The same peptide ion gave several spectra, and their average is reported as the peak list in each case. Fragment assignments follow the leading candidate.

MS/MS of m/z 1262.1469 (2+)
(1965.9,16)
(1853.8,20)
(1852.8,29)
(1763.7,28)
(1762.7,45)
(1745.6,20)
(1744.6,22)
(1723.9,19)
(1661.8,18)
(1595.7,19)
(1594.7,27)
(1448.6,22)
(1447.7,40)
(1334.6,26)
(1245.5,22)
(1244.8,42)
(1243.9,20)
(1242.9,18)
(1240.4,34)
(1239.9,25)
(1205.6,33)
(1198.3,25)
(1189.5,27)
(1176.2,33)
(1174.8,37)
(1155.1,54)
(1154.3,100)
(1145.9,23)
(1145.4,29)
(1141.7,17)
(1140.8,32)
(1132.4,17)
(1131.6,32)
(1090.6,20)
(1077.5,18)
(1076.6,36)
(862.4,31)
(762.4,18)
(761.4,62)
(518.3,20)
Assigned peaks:
761.4 → y(6)
862.4 → y(7)
1205.6 → y(10)
1334.6 → y(11)
1447.7 → y(12)
1594.7 → y(13)
1723.9 → y(14)
1852.8 → y(15)
1965.9 → y(16)
1154.3 → y(19)^2+
1189.5 → b(10)
1661.8 → b(14)
1762.7 → b(15)
1140.8 → b(19)^2+
518.3 → y(4)-17
1076.6 → y(9) or b(9)
762.4 → y(6) M+1
1448.6 → y(12) M+1
1595.7 → y(13) M+1
1763.7 → b(15) M+1
1853.8 → y(15) M+1
Interpretation: TDVNKIEEFLEETLTPEKYPK
Confidence: secure, 99%
Chemical formula: C114H179N25O39 | Calculated mass: 2522.2792 Da | Matched intensity: 57% | Backbone bonds with an ion: 11 of 20 | Protein: Chloride intracellular channel protein 5 (Clic5, Q9EPT8) | Organism: Rattus norvegicus | Stretches of unproven order: T1-D2, V3-K5, E12-L14, P16-Y19, P20-K21

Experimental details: The sample was prepared from Rattus norvegicus. Fragment ions were generated by CID. Expect fragment mass errors of up to 0.5 m/z.